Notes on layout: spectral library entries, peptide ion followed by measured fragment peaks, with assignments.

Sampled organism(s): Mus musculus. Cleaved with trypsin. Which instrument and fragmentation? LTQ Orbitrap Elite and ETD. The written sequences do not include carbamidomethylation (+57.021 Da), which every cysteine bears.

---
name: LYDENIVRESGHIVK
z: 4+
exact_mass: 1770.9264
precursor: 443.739
moz: [131.094,159.100,173.451,173.469,218.150,230.162,272.184,312.682,333.177,343.247,377.205,387.211,436.268,455.257,480.306,494.239,496.764,497.268,510.778,538.250,552.287,553.293,562.293,570.963,571.633,618.353,624.360,635.352,635.849,640.359,647.323,656.355,656.858,664.366,664.865,665.847,667.329,667.822,668.323,682.877,683.381,697.850,715.853,716.356,720.367,751.369,753.407,772.400,778.375,799.916,806.412,806.898,807.407,821.416,821.928,855.935,856.433,1004.549,1149.594,1236.698,1329.719,1330.731,1331.703,1643.857]
y: [39,81,15,19,12,15,13,16,14,17,20,23,24,18,34,15,12,15,34,50,16,22,18,20,33,61,35,23,38,13,39,23,31,39,87,80,13,15,20,12,13,21,17,23,22,13,32,16,19,14,20,45,67,13,100,16,47,16,21,20,12,17,18,24]
label: ["z1",null,null,null,null,"z2",null,"z6++",null,"z3","z7++",null,null,"z8++","z4",null,null,null,"c8++","c4",null,null,null,null,null,"z11++","z6",null,null,null,"c11++",null,null,null,null,null,null,null,null,"z12++","z12++ 13C",null,"c12++","c12++ 13C",null,null,"z7","c13++",null,null,null,null,null,null,"c14++",null,null,null,"c9",null,null,null,null,null]
Conf.: confident

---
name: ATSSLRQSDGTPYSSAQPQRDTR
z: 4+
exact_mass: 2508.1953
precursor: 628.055
moz: [138.672,139.562,139.618,139.674,159.100,173.455,175.119,260.148,375.175,477.267,531.276,565.280,633.367,703.346,745.859,761.426,774.370,780.039,782.377,808.380,813.889,817.400,848.457,875.396,883.405,884.437,885.452,919.457,933.409,939.430,941.919,942.936,963.484,990.476,1017.476,1017.979,1020.505,1068.526,1069.026,1074.524,1104.531,1118.044,1126.046,1126.538,1130.543,1161.562,1169.560,1176.573,1177.063,1212.072,1218.589,1220.604,1226.100,1381.668,1382.659,1468.695,1491.717,1548.736,1663.766,1750.805,1751.807,1878.875,1879.856,1882.847]
y: [5,7,10,8,33,6,5,25,44,24,17,6,47,6,57,21,24,5,6,5,6,16,100,16,4,8,6,5,10,37,28,11,11,15,22,31,67,36,57,10,6,15,19,29,6,28,5,28,44,7,5,5,31,6,6,5,26,6,34,5,6,14,14,5]
label: [null,null,null,null,"z1",null,"y1","z2","z3","c5","z4","z10++","c6",null,"z13++","c7","z14++",null,null,null,"c16++",null,"c8","z16++",null,"z7","z7+H",null,null,"z17++",null,null,"c9","c19++","z18++","z18++ 13C","c10","c20++","c20++ 13C",null,null,null,"c21++","c21++ 13C",null,null,null,"c22++",null,null,null,null,null,"c13",null,"c14","z13+H","z14+H","z15+H","z16+H","z16+H 13C",null,null,null]
Conf.: confident

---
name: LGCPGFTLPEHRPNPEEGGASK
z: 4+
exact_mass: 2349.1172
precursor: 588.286
moz: [159.101,173.462,289.163,346.186,532.250,563.272,631.794,632.304,649.306,650.319,661.302,740.376,750.359,751.373,794.984,795.476,801.397,801.889,802.945,823.500,825.445,845.926,846.427,851.915,859.930,860.420,864.895,869.506,872.388,873.391,874.422,874.986,881.416,881.916,882.406,882.976,883.499,910.448,910.943,953.463,975.474,1003.490,1031.990,1032.494,1038.006,1038.520,1068.018,1089.535,1096.022,1111.037,1111.520,1126.545,1146.571,1226.595,1228.620,1646.986,1650.889,1703.840,1747.802,1748.927,1749.940,1763.886,1764.859,1766.971]
y: [7,8,15,6,10,27,8,8,11,6,7,10,7,5,6,5,5,7,7,11,13,9,11,15,6,5,5,15,12,14,12,49,17,24,24,28,100,10,14,5,5,6,8,17,8,6,5,13,5,7,9,8,5,17,5,5,7,5,4,5,9,6,7,14]
label: [null,null,"z3","z4","z6","z11++","z12++",null,"c6","c17+++","z7","c13++","c7",null,null,null,"z15++",null,null,null,null,"c15++","c15++ 13C","z16++",null,null,null,null,"z9","z9+H",null,null,null,null,null,null,null,"c16++","c16++ 13C",null,null,"c18++","c19++","c19++ 13C",null,null,null,"c10",null,"c21++",null,"z11+H",null,"c11",null,null,null,"z16+H",null,null,null,null,null,null]
Conf.: confident

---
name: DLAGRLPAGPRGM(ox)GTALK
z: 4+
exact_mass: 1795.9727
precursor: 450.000
moz: [131.094,173.461,244.178,315.215,374.202,416.263,417.217,417.726,483.279,494.262,523.627,529.779,530.302,539.324,555.981,556.321,561.329,579.660,579.996,620.319,634.848,642.859,665.850,666.342,673.860,674.364,674.862,677.341,691.869,693.362,712.897,740.439,741.913,742.394,776.934,777.432,777.919,785.441,811.476,813.459,833.446,833.966,834.456,835.942,869.487,869.980,965.552,987.517,988.525,1059.559,1122.666,1179.685,1268.688,1269.699,1382.722,1383.731,1425.787,1426.799,1483.788,1484.787,1555.832,1668.906,1669.933,1739.968]
y: [6,10,25,91,13,30,16,13,7,37,28,21,94,9,7,8,41,17,21,31,86,6,7,8,6,12,12,29,39,11,18,24,9,100,8,17,43,22,44,8,12,11,66,9,24,60,23,11,22,10,10,7,6,33,6,11,7,7,8,21,10,11,8,13]
label: ["z1",null,"z2","z3","c4","z4",null,null,"c10++","z10++",null,"z11++","c5",null,"z17+++",null,"c11++",null,null,"z6","z13++",null,null,null,null,null,null,"z7","c14++","y7","z14++","c7",null,"c15++","z16++",null,"c16++",null,"c8",null,"z8",null,"c17++",null,null,null,"c10","z10","z10+H","z11+H",null,null,"z13","z13+H","c14",null,null,null,"c15",null,null,null,null,null]
Conf.: confident